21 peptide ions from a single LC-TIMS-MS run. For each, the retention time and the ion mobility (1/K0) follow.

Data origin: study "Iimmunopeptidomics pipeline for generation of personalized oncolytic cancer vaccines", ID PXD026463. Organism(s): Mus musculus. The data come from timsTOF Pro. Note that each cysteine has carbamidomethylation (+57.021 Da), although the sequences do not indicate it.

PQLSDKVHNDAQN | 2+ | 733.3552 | 9.4 min | 1.008
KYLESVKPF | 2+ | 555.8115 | 16.1 min | 0.906
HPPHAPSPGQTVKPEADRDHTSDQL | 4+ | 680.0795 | 11.0 min | 0.981
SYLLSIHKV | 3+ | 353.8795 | 16.8 min | 0.723
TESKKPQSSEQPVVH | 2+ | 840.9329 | 3.3 min | 1.074
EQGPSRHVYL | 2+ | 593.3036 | 11.3 min | 0.920
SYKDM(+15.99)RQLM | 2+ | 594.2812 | 10.6 min | 0.938
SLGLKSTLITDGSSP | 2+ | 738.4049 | 20.4 min | 1.039
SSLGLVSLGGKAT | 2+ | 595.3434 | 19.7 min | 0.925
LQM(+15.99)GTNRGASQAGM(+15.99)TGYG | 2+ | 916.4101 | 10.3 min | 1.111
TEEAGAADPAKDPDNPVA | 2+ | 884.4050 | 14.1 min | 1.107
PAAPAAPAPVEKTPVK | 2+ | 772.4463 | 16.3 min | 1.107
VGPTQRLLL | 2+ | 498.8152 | 19.7 min | 0.858
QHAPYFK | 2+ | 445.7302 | 5.6 min | 0.837
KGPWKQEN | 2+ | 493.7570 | 9.4 min | 0.855
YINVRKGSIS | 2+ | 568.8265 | 9.7 min | 0.902
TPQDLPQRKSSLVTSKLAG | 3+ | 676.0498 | 13.7 min | 0.905
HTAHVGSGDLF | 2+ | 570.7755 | 13.6 min | 0.923
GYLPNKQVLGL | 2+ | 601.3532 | 21.8 min | 0.949
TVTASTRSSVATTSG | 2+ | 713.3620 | 10.0 min | 0.994
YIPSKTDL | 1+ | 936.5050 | 13.9 min | 1.088